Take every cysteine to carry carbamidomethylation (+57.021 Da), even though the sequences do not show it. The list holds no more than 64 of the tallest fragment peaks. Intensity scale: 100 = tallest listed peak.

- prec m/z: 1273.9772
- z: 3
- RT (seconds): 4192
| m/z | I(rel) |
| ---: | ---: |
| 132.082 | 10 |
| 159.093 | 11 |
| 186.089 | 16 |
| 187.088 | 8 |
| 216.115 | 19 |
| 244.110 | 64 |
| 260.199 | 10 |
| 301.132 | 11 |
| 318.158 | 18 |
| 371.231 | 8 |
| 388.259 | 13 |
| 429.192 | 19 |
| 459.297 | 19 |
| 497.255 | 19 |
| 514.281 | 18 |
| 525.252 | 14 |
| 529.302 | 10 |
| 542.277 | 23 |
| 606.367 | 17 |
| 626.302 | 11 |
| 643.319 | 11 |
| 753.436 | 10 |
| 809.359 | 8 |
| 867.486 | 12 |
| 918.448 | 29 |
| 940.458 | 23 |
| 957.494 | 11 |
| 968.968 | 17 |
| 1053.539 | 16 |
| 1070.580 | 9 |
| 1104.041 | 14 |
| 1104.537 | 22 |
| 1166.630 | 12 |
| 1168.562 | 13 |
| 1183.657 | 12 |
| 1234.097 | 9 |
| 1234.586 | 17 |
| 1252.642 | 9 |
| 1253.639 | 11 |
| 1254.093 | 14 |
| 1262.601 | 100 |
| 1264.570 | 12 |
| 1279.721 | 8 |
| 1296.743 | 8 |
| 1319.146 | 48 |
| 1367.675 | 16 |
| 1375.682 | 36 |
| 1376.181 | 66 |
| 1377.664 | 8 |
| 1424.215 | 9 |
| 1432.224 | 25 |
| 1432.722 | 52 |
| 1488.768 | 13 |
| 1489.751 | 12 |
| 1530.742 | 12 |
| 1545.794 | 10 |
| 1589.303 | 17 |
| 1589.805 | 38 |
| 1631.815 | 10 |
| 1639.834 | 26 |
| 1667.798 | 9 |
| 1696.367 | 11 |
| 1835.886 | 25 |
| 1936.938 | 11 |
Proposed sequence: GWGQLTSNLLLIGMEGNVTPAHYDEQQNFFAQIK
Confidence in the match: confident
PTMs: none | Calculated mass: 3818.8726 Da | Error: +9.7 ppm | Protein: Hypoxia-inducible factor 1-alpha inhibitor (HIF1AN, Q9NWT6) | Residues: 178-211 | Taxon: Homo sapiens | Neutral mass: 3818.910 Da | Residues whose order the peaks leave open: G1-W2, G16-V18, P20-A21, E25-Q27, I33-K34
Identified fragments: 159.093 (immonium W), 186.089 (int(GQ)), 216.115 (a2), 244.110 (b2), 260.199 (y2), 301.132 (b3), 371.231 (y3-NH3), 388.259 (y3), 429.192 (b4), 459.297 (y4), 514.281 (a5), 525.252 (b5-NH3), 542.277 (b5), 606.367 (y5), 626.302 (b6-NH3), 643.319 (b6), 753.436 (y6), 867.486 (y7), 918.448 (y15++), 940.458 (b9-NH3), 957.494 (b9), 968.968 (y16++), 1053.539 (b10-NH3), 1070.580 (b10), 1104.041 (y19++), 1104.537 (y19++ isotope), 1166.630 (b11-NH3), 1168.562 (y20++), 1183.657 (b11), 1234.097 (y21++), 1252.642 (y10), 1253.639 (y10 isotope), 1254.093 (y22-NH3++), 1262.601 (y22++), 1279.721 (b12-NH3), 1296.743 (b12), 1319.146 (y23++), 1367.675 (y11), 1375.682 (y24++), 1376.181 (y24++ isotope), 1432.224 (y25++), 1432.722 (y25++ isotope), 1488.768 (y26++), 1530.742 (y12), 1545.794 (y27++), 1589.303 (y28++), 1589.805 (y28++ isotope), 1639.834 (y29++), 1667.798 (y13), 1696.367 (y30++), 1835.886 (y15), 1936.938 (y16)

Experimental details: The sample was sourced from Homo sapiens. Digestion enzyme: trypsin. Which fragmentation method? HCD.